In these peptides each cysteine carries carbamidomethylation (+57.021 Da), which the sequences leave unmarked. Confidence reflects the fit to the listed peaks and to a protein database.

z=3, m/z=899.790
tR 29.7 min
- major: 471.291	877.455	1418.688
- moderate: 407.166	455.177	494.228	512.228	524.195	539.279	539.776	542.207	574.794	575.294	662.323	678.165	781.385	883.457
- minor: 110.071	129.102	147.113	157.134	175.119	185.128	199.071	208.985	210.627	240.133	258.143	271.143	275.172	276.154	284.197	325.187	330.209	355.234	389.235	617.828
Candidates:
#1 ALVAYHEVGHAICGTLQPGHDPVQK - 90%
Mods: only the fixed ones
Chemical formula: C119H185N35O35S
Backbone bonds with an ion: 10 of 24
From protein: AAA+ ATPase domain-containing protein (CHLRE_17g720050v5, A8J6C7)
Location: 472-496
Precursor neutral mass: 2696.348 Da
Order not fixed by the main ion series: A1-L2, Y5-V8, G9-H10, I12-Q17, P18-D21, P22-V23
Peaks accounted for: 110.071 -> imm(H); 129.102 -> y1-H2O; 147.113 -> y1; 157.134 -> a2; 185.128 -> b2; 258.143 -> y2-NH3; 275.172 -> y2; 284.197 -> b3; 325.187 -> internal PVQ; 355.234 -> b4; 407.166 -> internal PGHD; 471.291 -> y4; 539.279 -> b10 2+; 539.776 -> b10 2+ M+1; 574.794 -> b11 2+; 575.294 -> b11 2+ M+1; 781.385 -> b15-H2O 2+; 877.455 -> y8; 883.457 -> b8; 1418.688 -> y13-H2O

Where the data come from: Sample organism: Chlamydomonas reinhardtii. Conditions of this sample: material: cells, membrane-enriched pellet; treatment: UV-B; time: 16 h; medium: High Salt Medium. The digestion used trypsin. Instrument = Q Exactive HF.